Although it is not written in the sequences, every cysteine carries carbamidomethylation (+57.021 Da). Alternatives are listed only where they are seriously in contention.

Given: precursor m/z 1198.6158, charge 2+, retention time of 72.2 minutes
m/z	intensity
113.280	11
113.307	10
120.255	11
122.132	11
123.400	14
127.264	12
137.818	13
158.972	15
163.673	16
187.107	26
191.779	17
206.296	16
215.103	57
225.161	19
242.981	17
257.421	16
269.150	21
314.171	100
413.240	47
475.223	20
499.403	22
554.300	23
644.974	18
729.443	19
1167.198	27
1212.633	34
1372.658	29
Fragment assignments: 554.30 is y4; 1212.63 is y10; 1372.66 is y11; 215.10 is b2; 314.17 is b3; 413.24 is b4; 187.11 is a2
Match: DVVVVGINDLCPVDYLAYMLK (90%)
Molecular formula: C109H174N24O32S2
Calculated monoisotopic mass: 2395.2167 Da
Precursor mass error: +0.1 ppm
Measured neutral mass: 2395.217 Da
Residues whose order the peaks leave open: D1-V2, V5-L10, P12-A17, Y18-K21

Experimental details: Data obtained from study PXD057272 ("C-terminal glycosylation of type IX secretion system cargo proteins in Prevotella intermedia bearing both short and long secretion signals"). The analysed material came from Prevotella intermedia ATCC 25611 = DSM 20706. Experimental condition: strain: ATCC 25611; medium: brain-heart infusion and tryptic soy broth with hemin, vitamin K and cysteine; time: 24 h growth. The sample was digested using trypsin. The experiment used Orbitrap Fusion Lumos as its mass spectrometer.